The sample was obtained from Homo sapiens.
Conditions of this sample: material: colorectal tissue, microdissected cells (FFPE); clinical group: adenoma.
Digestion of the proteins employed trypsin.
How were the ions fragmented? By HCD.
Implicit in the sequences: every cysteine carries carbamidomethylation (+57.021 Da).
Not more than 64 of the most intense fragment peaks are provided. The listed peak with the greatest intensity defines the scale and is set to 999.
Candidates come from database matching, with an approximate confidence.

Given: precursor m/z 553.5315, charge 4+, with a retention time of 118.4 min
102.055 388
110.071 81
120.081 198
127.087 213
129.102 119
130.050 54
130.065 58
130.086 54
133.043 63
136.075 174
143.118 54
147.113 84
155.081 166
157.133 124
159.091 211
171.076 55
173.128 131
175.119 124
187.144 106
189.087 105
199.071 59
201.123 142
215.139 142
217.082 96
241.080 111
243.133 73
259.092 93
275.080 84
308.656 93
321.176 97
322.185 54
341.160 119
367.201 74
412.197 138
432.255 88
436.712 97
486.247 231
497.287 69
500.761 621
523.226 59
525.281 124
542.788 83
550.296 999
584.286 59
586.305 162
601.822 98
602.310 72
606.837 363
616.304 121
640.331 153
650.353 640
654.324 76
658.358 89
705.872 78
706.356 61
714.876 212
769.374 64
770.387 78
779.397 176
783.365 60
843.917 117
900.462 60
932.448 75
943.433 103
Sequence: GPWALEEESLVGREPEERK
ID confidence: secure, 99%
Modifications: none
Calculated monoisotopic mass: 2210.0968 Da
Error: +0.1 ppm
Protein match: Ladinin-1 (LAD1, O00515)
Observed mass: 2210.097 Da
Peak identities: y9++ at 550.296 | y11++ at 650.353 | y8++ at 500.761 | imm. E at 102.055 | y10++ at 606.837 | a2 at 127.087 | y12++ at 714.876 | imm. W at 159.091 | y13++ at 779.397 | b2 at 155.081 | internal SL at 201.123 | internal LE-CO at 215.139 | b4 at 412.197 | internal SL-CO at 173.128 | b5 at 525.281 | y1-H2O at 129.102 | b3 at 341.160 | y14++ at 843.917 | internal EE-H2O at 241.080 | internal ES-CO at 189.087 | internal ES at 217.082 | internal EE at 259.092 | y5 at 658.358 | y3 at 432.255 | y1 at 147.113 | y13-H2O++ at 770.387 | y12-H2O++ at 705.872 | b6 at 654.324 | y9+++ at 367.201 | internal LE at 243.133 | a5 at 497.287 | y12-NH3++ at 706.356 | b7 at 783.365 | y15++ at 900.462 | internal ES-H2O at 199.071 | y1-NH3 at 130.086